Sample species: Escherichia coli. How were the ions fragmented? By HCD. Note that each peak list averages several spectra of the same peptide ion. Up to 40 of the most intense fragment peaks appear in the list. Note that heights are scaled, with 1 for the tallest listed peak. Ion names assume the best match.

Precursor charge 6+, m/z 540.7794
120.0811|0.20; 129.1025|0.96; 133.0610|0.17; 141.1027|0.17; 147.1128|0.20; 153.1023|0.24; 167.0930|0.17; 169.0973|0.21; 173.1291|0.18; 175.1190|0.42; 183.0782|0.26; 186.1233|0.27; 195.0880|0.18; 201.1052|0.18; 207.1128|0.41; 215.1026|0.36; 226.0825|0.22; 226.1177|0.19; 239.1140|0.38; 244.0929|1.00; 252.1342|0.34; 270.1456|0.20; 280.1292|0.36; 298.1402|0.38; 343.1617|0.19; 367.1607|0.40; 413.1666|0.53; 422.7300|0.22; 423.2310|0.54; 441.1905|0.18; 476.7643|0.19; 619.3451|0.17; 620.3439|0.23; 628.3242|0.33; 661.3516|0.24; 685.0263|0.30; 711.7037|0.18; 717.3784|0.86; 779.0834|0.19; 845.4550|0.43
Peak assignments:
y1 +R	175.1190
y7++	476.7643
y14+++	628.3242
y15+++ +V	661.3516
y16+++ +A	685.0263
y17+++ +P	717.3784
y19+++ +GK	779.0834
b2 +TH	239.1140
b4 +MA	441.1905
immonium F	120.0811
Top hit: THMAVHPMGKPAVTHYRIMEHFRVHTR
Estimated confidence: good
Mods: none | Theoretical neutral mass: 3238.6328 Da | Explained intensity: 26% | Backbone bonds with an ion: 9 of 26 | Order not shown by the fragments: T1-H2, M3-A4, V5-M8, G9-K10, T14-E20, H21-T26